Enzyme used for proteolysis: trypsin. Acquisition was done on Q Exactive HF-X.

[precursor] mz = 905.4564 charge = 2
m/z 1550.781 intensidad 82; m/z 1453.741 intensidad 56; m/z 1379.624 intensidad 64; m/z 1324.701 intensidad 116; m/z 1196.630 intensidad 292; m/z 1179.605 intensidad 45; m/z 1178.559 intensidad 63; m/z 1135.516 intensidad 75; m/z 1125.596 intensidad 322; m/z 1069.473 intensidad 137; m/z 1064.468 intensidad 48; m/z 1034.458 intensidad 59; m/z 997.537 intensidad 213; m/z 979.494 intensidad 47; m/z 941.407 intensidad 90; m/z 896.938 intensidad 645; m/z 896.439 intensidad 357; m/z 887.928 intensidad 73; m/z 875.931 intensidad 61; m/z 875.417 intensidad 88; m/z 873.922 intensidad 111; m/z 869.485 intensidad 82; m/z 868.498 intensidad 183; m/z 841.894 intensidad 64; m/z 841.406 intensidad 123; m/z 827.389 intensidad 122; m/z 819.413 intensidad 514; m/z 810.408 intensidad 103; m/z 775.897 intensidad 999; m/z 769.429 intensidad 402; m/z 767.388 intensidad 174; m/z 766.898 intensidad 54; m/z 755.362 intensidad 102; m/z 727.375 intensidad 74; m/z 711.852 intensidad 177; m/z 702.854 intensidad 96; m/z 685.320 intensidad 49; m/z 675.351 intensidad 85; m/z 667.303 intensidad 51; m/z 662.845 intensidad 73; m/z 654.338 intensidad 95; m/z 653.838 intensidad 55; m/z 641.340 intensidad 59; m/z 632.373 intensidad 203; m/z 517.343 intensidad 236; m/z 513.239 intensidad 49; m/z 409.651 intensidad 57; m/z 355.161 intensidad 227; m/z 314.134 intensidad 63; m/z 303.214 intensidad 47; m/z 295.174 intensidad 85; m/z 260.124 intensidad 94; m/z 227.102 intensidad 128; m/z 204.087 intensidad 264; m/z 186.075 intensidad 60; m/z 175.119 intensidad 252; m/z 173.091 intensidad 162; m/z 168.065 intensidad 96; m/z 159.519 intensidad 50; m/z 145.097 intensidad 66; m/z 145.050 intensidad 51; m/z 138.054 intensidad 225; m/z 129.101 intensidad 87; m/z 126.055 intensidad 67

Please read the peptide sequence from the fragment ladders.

Precursor at m/z 905.4564 and 2+, hence neutral mass 1808.898 Da.

y series from the C-terminal end, starting value H2O + H+ (19.018):
y2 303.214: +284.196 = perhaps K + R (order unknown)
y4 517.343: +214.129 = perhaps L/I + T (order unknown)
y5 632.373: +115.030 = D
y6 769.429: +137.056 = H
y7 868.498: +99.069 = V
y8 997.537: +129.039 = E
y9 1125.596: +128.059 = Q
y10 1196.630: +71.034 = A
y11 1324.701: +128.071 = Q
y12 1453.741: +129.040 = E
y13 1550.781: +97.040 = P
Difference between MH+ and the last y ion: 259.12 = perhaps K + M (order unknown)

From a start of one proton (1.007), the b ions read from the N-terminal end:
b2 173.091: +172.084 = perhaps A + T (order unknown)
b3 260.124: +87.033 = S
b ion 685.320: +425.196 = a gap that this step does not resolve
b ion 1178.559: +493.239 = a gap that this step does not resolve

These steps get as far as (172.084 Da)SPEQAQEVHD(214.129 Da)(284.196 Da), leaving the gaps open.

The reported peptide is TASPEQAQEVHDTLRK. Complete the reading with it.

TA accounts for the 172.084 gap (calc. 172.085).
TL accounts for the 214.129 gap (calc. 214.132).
RK accounts for the 284.196 gap (calc. 284.196).
Whole peptide: calculated 1808.902 Da, measured 1808.898.

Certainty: high, 99%
Identified fragments:
ion	m/z
y2	303.214
y4	517.343
y5	632.373
y6	769.429
y7	868.498
y8	997.537
y9	1125.596
y10	1196.630
y11	1324.701
y11++	662.845
y12	1453.741
y12++	727.375
y13	1550.781
y13++	775.897
y14++	819.413
b2	173.091
b3	260.124
b7	685.320
b11	1178.559
y1-H2O	129.101
y10-NH3	1179.605
y11-H2O++	653.838
y11-NH3++	654.338
y13-H2O++	766.898
y13-NH3++	767.388
y14-H2O++	810.408
b7-H2O	667.303
a2	145.097
precursor-H2O++	896.439
precursor-NH3++	896.938
PE internal	227.102
SPE internal	314.134
PEQ internal	355.161